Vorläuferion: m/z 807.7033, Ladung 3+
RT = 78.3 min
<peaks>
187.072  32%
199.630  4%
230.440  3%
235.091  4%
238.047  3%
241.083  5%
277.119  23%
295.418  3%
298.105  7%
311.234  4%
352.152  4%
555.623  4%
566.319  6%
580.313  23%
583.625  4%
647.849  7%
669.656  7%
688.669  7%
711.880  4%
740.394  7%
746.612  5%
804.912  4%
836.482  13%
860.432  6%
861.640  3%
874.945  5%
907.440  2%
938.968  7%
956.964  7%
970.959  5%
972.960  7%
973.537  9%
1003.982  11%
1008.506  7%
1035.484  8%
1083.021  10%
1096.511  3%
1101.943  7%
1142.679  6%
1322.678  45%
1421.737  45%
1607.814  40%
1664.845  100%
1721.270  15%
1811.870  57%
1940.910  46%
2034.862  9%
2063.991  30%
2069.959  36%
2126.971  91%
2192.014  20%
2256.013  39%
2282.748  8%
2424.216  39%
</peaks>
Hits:
1. YAKRAFVHWYVGEGM[Oxidation]EEGEF - very strong
PTMs: oxidation on M15; Monoisotopic mass: 2420.0896 Da; Precursor mass error: -0.6 ppm; Precursor neutral mass: 2420.088 Da
Marked peaks:
y3+ +GEF	352.152
b7+	836.482
b8+ +H	973.537
b9++ +W	580.313
b10+ +Y	1322.678
b11+ +V	1421.737
b13+ +GE	1607.814
b14+ +G	1664.845
b15+ +M[Oxidation]	1811.870
b16+ +E	1940.910
b16++	970.959
b17+ +E	2069.959
b17++	1035.484
b18+ +G	2126.971
b19+ +E	2256.013
y2-H2O+	277.119
b19-CH4SO+	2192.014
GE internal	187.072

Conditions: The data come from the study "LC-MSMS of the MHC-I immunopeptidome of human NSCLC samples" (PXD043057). Taxon: Homo sapiens. The sample: material: lung tumor tissue; clinical group: non-small cell lung carcinoma; extract: MHC class I immunoprecipitation (W6/32), eluted peptides. No digest: the peptides were measured without adding a protease. Spectrometer: orbitrap.